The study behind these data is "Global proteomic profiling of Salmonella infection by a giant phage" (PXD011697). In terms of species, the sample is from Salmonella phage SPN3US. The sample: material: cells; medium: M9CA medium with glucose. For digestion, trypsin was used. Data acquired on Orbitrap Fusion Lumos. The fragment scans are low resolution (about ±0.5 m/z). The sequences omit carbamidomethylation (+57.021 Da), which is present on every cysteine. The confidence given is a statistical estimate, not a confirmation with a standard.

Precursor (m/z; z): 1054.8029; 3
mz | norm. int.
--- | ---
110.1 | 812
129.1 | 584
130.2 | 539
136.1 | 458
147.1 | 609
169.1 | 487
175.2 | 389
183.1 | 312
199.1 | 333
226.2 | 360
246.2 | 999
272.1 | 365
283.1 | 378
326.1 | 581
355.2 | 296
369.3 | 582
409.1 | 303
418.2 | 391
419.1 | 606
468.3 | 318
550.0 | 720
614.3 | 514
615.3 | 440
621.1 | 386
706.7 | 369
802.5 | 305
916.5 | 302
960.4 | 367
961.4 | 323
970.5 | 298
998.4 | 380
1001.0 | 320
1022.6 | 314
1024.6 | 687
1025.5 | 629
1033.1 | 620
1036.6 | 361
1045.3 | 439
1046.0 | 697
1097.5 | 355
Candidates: {"CMQMAMHGVDTPIDYLN[Deamidated]SHGTSTPVGDVK": "long shot", "CMQ[Deamidated]MAMHGVDTPIDYLNSHGTSTPVGDVK": "long shot", "CMQMAMHGVDTPIDYLNSHGTSTPVGDVK with an M+1 precursor": "long shot"}
Precursor neutral mass: 3161.387 Da
Interpreted peaks for the first candidate: [(110.1, "imm. H"), (136.1, "imm. Y"), (147.1, "y1"), (246.2, "y2"), (418.2, "y4"), (614.3, "y6"), (706.7, "y14++"), (802.5, "y8"), (960.4, "y10"), (1097.5, "y11")]